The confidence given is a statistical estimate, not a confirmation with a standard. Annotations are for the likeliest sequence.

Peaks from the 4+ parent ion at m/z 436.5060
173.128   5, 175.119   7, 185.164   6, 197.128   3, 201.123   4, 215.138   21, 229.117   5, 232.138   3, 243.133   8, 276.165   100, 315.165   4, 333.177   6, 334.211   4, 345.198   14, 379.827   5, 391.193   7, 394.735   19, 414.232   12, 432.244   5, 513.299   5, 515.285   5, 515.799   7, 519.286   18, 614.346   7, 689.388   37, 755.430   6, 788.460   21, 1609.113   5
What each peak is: 175.119 y_1 +R; 276.165 y_2 +T; 391.193 y_3 +D; 519.286 y_4 +K; 689.388 y_6 +GI; 345.198 y_6 2+; 788.460 y_7 +V; 394.735 y_7 2+; 515.799 y_9 2+ +EL; 513.299 b_5; 614.346 b_6 +T; 432.244 precursor-NH3 4+; 173.128 TV-CO internal; 201.123 TV internal; 215.138 EL-CO internal; 229.117 VE internal; 243.133 EL internal; 414.232 KVGE internal
Sequences that fit: {"VKVGETVELVGIKDTR": "98%"}
Elemental formula: C76H135N21O25 | Calculated mass: 1741.9938 Da | Mass error: +0.6 ppm | Share of listed intensity explained: 86% | Backbone bonds with an ion: 9 of 15 | Neutral mass: 1741.995 Da | Order taken from the database: V1-E5, E8-L9, G11-I12

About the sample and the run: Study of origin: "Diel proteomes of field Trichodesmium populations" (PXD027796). Sample details: organism: Trichodesmium; material: colonies of mixed morphology; setting: open ocean surface, subtropical Atlantic; extract: SDS protein extract, tryptic digest. The protease here was trypsin. What were the spectra measured on? Q Exactive HF.